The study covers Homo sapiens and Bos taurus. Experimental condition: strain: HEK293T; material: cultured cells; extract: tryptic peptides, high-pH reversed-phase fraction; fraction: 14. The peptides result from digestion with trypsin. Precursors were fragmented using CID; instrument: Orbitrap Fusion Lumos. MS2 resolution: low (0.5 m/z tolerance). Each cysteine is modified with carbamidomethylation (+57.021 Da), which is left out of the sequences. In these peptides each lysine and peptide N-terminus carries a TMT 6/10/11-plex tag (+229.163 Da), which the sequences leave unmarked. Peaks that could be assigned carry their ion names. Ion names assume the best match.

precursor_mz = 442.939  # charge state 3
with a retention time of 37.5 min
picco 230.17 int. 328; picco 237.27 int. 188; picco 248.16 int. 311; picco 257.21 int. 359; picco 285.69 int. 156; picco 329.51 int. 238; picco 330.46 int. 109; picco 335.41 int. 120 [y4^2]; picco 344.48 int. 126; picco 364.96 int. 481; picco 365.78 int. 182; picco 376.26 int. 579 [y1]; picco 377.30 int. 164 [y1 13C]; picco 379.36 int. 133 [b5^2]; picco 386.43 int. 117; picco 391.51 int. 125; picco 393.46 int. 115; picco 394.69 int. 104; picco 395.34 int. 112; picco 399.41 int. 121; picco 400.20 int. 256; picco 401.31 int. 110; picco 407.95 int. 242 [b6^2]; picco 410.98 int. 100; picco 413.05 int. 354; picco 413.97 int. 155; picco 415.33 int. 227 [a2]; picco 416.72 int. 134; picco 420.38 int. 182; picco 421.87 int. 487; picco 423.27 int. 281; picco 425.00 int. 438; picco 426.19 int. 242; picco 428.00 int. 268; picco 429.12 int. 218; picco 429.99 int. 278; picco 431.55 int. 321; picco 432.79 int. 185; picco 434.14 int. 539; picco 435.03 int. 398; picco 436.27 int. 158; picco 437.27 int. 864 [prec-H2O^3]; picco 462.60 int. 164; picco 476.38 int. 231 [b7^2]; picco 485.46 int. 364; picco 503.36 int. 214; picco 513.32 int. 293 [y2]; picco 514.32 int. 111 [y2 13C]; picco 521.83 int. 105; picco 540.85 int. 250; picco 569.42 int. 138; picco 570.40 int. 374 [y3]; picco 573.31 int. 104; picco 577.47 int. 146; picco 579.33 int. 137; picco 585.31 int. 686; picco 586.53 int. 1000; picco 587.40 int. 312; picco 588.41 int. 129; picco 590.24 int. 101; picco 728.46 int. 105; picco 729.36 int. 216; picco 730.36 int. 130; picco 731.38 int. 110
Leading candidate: RGSQVGHK
Estimated probability: 0.99
Not ruled out: none
Molecular formula: C51[13C]8H101N17[15N]2O15
Calculated mass: 1325.7934 Da
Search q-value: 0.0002
Protein: RRP12-like protein (RRP12, Q5JTH9)
Position in protein: 1282-1289
Neutral mass: 1325.795 Da
Residues whose order the peaks leave open: R1-Q4